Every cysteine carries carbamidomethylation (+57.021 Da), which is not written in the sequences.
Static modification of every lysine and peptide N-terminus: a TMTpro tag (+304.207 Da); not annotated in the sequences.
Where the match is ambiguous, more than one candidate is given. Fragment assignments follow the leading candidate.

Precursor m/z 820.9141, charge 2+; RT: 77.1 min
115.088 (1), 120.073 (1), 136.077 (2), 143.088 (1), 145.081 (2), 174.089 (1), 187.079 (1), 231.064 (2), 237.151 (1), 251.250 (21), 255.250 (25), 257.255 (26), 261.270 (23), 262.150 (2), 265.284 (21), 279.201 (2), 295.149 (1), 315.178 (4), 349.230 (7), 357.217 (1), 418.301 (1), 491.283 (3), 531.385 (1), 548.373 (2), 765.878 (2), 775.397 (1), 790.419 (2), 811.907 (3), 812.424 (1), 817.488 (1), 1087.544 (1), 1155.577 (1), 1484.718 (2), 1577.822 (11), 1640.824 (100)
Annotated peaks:
- y2 +SR, 262.150
- b1 +I, 418.301
- b2 +L, 531.385
- parent-H2O++, 811.907
- parent, 1640.824
Rank 1: ILTCNGSVDDSR [very likely]
Modifications: only the fixed ones; Formula: C60[13C]7H114N18[15N]2O25S; Precursor error: -1.4 ppm; Cleavages seen: 3 of 11; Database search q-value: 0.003; Order not shown by the fragments: T3-D10, S11-R12

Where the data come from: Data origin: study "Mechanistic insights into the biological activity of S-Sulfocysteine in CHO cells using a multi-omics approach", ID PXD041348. The biological source of the sample is Cricetulus griseus. Conditions of this sample: run type: fraction series; strain: CHO-K1 GS; material: cells; extract: tryptic peptides, high pH reversed-phase fraction; fraction: fraction 2. Digestion protease: trypsin. Measured on timsTOF Pro.